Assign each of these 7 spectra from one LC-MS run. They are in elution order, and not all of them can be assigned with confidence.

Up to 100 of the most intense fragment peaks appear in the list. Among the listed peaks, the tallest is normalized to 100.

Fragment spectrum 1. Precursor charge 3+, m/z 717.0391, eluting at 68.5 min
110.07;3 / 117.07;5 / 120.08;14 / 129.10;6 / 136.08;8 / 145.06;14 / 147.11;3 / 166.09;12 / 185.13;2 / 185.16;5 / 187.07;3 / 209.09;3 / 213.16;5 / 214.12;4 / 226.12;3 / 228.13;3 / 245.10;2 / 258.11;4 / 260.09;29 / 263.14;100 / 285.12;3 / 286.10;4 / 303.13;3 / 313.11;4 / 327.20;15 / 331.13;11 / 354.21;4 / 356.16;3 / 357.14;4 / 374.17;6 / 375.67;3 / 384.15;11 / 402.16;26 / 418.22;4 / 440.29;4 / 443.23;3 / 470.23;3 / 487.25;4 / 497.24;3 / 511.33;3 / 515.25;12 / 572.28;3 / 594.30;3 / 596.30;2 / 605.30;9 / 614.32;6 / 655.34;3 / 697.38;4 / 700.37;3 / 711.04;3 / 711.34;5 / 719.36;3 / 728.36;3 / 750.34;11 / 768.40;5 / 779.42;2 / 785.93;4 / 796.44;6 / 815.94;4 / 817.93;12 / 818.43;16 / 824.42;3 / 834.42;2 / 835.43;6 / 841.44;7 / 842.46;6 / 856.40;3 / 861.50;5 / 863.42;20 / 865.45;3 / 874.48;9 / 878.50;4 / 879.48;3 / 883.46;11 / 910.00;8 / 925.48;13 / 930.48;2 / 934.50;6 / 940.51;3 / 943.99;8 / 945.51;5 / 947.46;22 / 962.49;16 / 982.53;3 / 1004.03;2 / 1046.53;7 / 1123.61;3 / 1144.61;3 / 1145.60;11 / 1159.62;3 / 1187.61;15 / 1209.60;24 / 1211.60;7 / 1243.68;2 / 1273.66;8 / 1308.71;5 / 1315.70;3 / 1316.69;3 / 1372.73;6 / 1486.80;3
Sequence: none found

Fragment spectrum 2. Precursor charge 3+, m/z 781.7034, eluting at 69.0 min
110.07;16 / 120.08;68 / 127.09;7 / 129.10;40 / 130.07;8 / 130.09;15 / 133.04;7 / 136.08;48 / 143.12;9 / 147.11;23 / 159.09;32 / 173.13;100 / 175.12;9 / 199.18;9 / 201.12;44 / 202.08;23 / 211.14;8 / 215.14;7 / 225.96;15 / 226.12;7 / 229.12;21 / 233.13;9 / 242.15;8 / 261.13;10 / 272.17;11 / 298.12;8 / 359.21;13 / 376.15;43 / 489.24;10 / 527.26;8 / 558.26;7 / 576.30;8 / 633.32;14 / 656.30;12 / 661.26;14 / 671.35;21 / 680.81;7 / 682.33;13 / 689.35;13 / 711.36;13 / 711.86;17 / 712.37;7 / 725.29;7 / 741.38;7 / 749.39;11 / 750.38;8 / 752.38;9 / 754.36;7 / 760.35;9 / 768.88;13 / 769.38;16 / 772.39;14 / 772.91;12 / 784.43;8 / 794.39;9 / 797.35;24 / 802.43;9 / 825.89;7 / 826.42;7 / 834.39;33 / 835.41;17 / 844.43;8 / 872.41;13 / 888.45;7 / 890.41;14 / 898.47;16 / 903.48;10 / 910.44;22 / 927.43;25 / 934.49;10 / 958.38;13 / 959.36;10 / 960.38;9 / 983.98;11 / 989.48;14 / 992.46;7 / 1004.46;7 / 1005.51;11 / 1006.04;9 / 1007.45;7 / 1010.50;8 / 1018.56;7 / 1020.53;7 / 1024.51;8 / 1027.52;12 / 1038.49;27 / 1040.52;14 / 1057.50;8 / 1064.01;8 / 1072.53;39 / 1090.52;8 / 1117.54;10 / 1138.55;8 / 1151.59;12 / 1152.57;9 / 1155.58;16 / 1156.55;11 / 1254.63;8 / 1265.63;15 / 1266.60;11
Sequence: DLM(ox)LWMDGVNLQIDAHDSPR as its M+1 isotope
Estimated confidence: 0.99
Backbone bonds with an ion: 15 of 19
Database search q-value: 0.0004
Assignments: 201.12: a2; 376.15: b3; 834.39: y15^2; 159.09: W immonium; 1038.49: y9; 927.43: y16^2; 797.35: y7; 910.44: y8; 229.12: b2; 711.86: y13^2 isotope; 110.07: H immonium; 769.38: y14^2 isotope; 1265.63: y11; 633.32: y11^2; 359.21: y3; 711.36: y13^2; 768.88: y14^2; 682.33: y6; 1151.59: y10; 983.98: y17^2; 272.17: y2; 489.24: b4; 175.12: y1; 760.35: y14-NH3^2; 1057.50: y18^2; 576.30: y10^2; 825.89: y15-NH3^2; 992.46: b17^2

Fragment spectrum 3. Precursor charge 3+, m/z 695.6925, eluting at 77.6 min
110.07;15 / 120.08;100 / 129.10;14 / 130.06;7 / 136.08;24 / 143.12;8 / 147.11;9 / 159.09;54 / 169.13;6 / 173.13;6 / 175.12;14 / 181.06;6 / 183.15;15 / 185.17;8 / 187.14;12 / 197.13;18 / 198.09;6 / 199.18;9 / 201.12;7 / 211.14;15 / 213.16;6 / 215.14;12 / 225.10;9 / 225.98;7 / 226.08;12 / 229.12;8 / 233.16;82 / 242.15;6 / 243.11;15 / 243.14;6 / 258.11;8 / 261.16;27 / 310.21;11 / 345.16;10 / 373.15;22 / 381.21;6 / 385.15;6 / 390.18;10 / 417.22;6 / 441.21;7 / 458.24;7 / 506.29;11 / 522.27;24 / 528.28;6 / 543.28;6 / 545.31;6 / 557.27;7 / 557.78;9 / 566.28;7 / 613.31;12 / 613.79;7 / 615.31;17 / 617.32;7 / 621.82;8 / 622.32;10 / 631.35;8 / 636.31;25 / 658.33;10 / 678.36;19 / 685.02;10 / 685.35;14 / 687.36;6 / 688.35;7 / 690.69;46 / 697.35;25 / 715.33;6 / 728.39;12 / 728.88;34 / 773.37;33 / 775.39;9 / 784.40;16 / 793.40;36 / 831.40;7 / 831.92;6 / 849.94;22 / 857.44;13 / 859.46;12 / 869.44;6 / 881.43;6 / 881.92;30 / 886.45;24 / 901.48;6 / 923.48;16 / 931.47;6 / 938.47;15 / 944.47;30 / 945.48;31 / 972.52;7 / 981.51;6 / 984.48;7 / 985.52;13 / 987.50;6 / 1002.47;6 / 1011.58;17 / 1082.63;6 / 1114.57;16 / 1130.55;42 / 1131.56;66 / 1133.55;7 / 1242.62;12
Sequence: RNNLETLGDTDVFARFSK as its M+2 isotope
Estimated confidence: 0.45
Assignments: 120.08: F immonium; 793.40: y14^2; 728.88: y13^2; 849.94: y15^2; 678.36: y12^2; 784.40: y14-H2O^2; 1114.57: b10; 129.10: y1-H2O; 1242.62: y11; 613.31: y11-NH3^2; 622.32: y11^2 isotope; 147.11: y1; 557.78: b10^2; 621.82: y11^2; 381.21: y3

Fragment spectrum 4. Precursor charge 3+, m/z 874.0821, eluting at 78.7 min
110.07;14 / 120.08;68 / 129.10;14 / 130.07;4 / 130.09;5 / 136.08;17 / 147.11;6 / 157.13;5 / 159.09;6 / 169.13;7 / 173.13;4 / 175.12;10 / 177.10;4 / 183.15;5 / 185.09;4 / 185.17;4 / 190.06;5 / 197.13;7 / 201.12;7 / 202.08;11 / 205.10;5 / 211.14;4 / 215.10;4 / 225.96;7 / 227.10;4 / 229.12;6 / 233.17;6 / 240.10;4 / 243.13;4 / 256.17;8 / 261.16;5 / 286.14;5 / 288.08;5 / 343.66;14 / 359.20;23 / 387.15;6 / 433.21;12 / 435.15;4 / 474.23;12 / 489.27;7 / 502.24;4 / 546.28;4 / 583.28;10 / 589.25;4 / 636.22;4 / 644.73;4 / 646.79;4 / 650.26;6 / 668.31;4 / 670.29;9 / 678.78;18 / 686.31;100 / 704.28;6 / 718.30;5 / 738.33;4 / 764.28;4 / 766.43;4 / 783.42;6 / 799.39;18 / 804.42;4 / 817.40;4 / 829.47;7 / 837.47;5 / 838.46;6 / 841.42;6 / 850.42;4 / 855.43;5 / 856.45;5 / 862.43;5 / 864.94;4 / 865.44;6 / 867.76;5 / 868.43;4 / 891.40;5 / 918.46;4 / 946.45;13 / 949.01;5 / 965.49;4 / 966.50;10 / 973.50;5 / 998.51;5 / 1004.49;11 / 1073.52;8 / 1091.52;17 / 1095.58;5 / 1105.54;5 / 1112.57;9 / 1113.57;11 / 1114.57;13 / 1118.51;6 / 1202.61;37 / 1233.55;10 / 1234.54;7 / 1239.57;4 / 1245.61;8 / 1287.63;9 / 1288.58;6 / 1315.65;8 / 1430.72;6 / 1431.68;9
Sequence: GVVMDLM(ox)ELSPVVDGDFIPDDPSR as its M+1 isotope
Estimated confidence: 0.90
Could also be: GVVM(ox)DLMELSPVVDGDFIPDDPSR as its M+1 isotope (prob. 0.10)
Backbone bonds with an ion: 16 of 23
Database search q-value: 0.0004
Assignments (top candidate): 686.31: y6; 120.08: F immonium; 359.20: y3; 799.39: y7; 1091.52: b10; 129.10: a2; 343.66: y6^2; 946.45: y8; 474.23: y4; 433.21: int GDFI; 1004.49: b9; 1233.55: y11; 175.12: y1; 1431.68: y13; 1287.63: b12; 1073.52: b10-H2O; 256.17: b3; 201.12: int LS; 169.13: int PV-CO; 197.13: int PV; 229.12: int DL; 1118.51: y10; 865.44: y16^2 isotope; 233.17: int FI-CO; 387.15: int VDGD; 867.76: prec-H2O^3; 183.15: int IP-CO; 261.16: int FI; 288.08: int DGD; 891.40: b8; 589.25: y5; 185.09: int SP; 173.13: int LS-CO; 435.15: int DGDF; 864.94: y16^2; 215.10: int VD; 243.13: int EL; 502.24: b5; 211.14: int IP

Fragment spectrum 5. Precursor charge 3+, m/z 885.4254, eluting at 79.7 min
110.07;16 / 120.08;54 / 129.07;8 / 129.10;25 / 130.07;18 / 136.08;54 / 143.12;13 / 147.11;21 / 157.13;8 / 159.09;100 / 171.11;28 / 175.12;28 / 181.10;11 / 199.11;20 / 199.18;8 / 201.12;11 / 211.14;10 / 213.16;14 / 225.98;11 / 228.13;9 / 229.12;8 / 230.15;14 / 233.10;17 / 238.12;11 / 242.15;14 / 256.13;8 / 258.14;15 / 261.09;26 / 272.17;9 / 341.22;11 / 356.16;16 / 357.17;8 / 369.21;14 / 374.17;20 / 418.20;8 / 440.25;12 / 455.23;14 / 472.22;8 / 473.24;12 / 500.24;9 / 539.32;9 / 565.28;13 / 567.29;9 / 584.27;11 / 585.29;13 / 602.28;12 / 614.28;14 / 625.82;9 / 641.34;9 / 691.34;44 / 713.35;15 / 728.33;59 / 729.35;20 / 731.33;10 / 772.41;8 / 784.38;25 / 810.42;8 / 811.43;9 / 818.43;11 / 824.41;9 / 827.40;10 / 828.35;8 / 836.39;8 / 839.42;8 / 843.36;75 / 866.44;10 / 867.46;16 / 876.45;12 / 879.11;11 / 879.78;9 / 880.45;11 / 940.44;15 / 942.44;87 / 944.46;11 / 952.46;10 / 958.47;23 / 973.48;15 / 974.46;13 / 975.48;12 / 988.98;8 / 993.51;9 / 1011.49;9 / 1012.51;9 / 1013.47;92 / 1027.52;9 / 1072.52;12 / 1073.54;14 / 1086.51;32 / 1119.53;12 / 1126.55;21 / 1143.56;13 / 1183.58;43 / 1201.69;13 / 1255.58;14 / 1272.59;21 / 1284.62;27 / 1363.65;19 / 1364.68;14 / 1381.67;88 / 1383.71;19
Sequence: EMLVEENLQWPTGLAVDYFNER as its M+1 isotope
Estimated confidence: 0.99
Backbone bonds with an ion: 18 of 21
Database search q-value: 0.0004
Assignments: 159.09: W immonium; 1013.47: y8; 1381.67: y12; 942.44: y7; 843.36: y6; 728.33: y5; 120.08: F immonium; 136.08: Y immonium; 691.34: y12^2; 1183.58: y10; 1086.51: b9; 171.11: int GL; 175.12: y1; 1284.62: y11; 261.09: b2; 784.38: y13^2; 958.47: b8; 1126.55: y9; 1272.59: b10; 199.11: int PT; 374.17: b3; 1363.65: y12-H2O; 233.10: a2; 356.16: b3-H2O; 940.44: b8-H2O; 1255.58: b10-NH3; 242.15: int LQ; 369.21: int PTGL; 455.23: b4-H2O; 213.16: int LV; 143.12: int GL-CO; 565.28: y4; 473.24: b4; 602.28: b5; 440.25: int PTGLA; 201.12: int VE-CO; 238.12: int PTG-H2O; 181.10: int PT-H2O; 584.27: b5-H2O; 341.22: int GLAV; 731.33: b6; 539.32: int PTGLAV; 228.13: int NL; 828.35: b7-NH3; 418.20: y3; 256.13: int PTG; 229.12: int VE

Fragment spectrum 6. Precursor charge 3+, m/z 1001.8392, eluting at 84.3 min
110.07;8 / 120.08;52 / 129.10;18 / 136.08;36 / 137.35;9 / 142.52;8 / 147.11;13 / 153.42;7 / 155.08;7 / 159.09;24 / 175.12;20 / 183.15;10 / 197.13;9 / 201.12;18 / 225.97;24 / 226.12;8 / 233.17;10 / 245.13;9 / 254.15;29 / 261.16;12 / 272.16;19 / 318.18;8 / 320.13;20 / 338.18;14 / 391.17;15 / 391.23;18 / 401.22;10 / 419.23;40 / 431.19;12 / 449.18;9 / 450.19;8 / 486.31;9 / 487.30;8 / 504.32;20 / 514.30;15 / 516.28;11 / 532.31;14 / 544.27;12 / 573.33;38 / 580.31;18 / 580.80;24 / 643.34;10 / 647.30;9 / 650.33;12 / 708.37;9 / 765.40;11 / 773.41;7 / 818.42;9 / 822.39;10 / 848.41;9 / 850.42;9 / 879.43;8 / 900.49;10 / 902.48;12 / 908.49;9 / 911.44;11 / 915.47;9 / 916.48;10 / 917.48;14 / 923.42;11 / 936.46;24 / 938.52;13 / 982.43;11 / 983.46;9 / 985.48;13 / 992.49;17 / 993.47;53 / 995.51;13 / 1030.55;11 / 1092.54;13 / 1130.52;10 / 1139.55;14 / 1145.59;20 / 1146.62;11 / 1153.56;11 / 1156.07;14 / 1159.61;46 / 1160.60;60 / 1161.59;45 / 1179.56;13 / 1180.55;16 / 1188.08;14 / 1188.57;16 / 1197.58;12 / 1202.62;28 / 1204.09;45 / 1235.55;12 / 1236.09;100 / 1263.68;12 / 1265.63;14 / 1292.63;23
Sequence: GTLFIPPGPGPFPGLLDM(ox)WGGGGGLQEYR as its M+1 isotope
Estimated confidence: 0.65
Could also be: GTLFIPPGPGPFP(ox)GLLDMWGGGGGLQEYR as its M+1 isotope (prob. 0.15)
Assignments (top candidate): 1236.09: y24^2; 993.47: y10; 120.08: F immonium; 1204.09: y24-CH4SO^2; 419.23: b4; 136.08: Y immonium; 254.15: b3-H2O; 936.46: y9; 159.09: W immonium; 1292.63: y25^2; 175.12: y1; 504.32: a5; 272.16: b3; 391.23: a4; 514.30: b5-H2O; 532.31: b5; 338.18: y2; 1179.56: y11; 995.51: prec-H2O^3; 911.44: y17^2; 765.40: y6; 401.22: b4-H2O; 1130.52: y22-NH3^2; 708.37: y5; 879.43: y8; 450.19: y3-NH3

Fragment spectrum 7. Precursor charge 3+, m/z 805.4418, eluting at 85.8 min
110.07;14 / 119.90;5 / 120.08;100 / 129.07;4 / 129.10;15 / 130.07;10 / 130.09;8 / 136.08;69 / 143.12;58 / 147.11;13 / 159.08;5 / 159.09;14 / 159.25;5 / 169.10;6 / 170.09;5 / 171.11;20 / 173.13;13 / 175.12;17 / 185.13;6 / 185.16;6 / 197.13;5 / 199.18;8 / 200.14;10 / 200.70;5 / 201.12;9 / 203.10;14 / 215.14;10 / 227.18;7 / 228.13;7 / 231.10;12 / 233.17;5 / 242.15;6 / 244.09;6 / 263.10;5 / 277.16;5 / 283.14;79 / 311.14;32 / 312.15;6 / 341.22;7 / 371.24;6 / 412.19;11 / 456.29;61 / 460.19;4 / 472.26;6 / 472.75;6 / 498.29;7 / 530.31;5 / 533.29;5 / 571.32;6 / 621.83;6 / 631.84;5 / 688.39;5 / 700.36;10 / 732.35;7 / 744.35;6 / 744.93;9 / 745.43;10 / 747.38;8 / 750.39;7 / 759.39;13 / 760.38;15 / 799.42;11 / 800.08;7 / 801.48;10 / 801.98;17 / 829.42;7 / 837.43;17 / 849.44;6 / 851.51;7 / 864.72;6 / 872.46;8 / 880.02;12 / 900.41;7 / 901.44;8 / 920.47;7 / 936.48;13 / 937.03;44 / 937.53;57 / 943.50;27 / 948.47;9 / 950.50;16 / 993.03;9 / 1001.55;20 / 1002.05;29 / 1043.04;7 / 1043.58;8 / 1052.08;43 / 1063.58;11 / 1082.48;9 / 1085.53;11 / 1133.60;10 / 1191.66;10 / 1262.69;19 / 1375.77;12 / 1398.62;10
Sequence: FYTEN(deam)GVLLLAQLLHEDPALR as its M+1 isotope
Estimated confidence: 0.90
Backbone bonds with an ion: 16 of 20
Assignments: 120.08: F immonium; 283.14: a2; 136.08: Y immonium; 456.29: y4; 937.53: y17^2 isotope; 937.03: y17^2; 1052.08: y19^2; 311.14: b2; 1002.05: y18^2 isotope; 1001.55: y18^2; 1262.69: y11; 837.43: y7; 175.12: y1; 801.98: y14^2 isotope; 950.50: y8; 203.10: int TE-CO; 110.07: H immonium; 1375.77: y12; 231.10: int TE; 799.42: prec-NH3^3; 412.19: b3; 1063.58: y9; 1191.66: y10; 1133.60: y20^2; 745.43: y13^2 isotope; 700.36: y6; 801.48: y14^2; 993.03: y18-NH3^2; 744.93: y13^2; 1043.58: y19-NH3^2; 199.18: int LL-CO; 227.18: int LL; 185.13: int LA; 169.10: int PA; 571.32: y5; 242.15: int QL; 631.84: y11^2; 688.39: y12^2; 277.16: y5-H2O^2

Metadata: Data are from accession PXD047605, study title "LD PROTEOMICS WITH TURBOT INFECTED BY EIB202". The sample is from Scophthalmus maximus. Recorded for this sample: material: liver lipid droplets; time: 48 hours post-injection; treatment: PBS injection (control). Digestion of the proteins employed trypsin. Run on Q Exactive HF, fragmented with HCD.